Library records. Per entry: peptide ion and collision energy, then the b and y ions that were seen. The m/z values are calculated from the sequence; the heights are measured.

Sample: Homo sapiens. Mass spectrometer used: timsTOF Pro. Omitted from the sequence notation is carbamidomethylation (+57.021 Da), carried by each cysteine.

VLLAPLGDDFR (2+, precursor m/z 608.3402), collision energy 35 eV
819.400	1000 y7
1003.521	382 y9
890.437	354 y8
722.347	350 y6
437.214	344 y3
213.160	294 b2
664.439	276 b7
552.241	260 y4
609.263	239 y5
322.187	193 y2
326.244	179 b3
397.281	111 b4

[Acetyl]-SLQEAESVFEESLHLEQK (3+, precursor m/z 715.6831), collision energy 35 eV
935.939	1000 b16++
492.261	910 y8++
871.418	819 b15++
999.968	613 b17++
1008.500	316 y17++

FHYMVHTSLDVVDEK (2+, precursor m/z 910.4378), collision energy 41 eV
448.198	1000 b3
276.155	627 y2
815.366	627 b6
589.319	556 y5
579.238	490 b4
490.251	431 y4
1372.678	431 y12
1142.569	366 y10
1241.637	327 y11
1330.625	314 b11

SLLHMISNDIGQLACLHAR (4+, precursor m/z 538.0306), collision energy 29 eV
328.668	1000 y5++
582.307	757 b5
727.367	740 y6
1025.531	659 y9
383.215	625 y3
656.330	607 y5
782.423	607 b7
420.729	578 y7++
695.391	532 b6
496.299	515 y4
451.266	468 b4
1011.493	451 b9
364.187	445 y6++
968.509	370 y8
840.451	283 y7

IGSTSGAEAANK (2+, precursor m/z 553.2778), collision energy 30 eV
660.331	1000 y7
261.156	912 y2
848.411	903 y9
403.230	798 y4
359.193	702 b4
747.363	482 y8
532.273	438 y5
332.193	430 y3
992.464	342 y11
603.310	333 y6
935.443	79 y10

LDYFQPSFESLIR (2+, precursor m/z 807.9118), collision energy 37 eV
851.462	1000 y7
948.515	842 y8
392.182	750 b3
539.250	750 b4
667.309	550 b5
1076.573	508 y9
1223.642	400 y10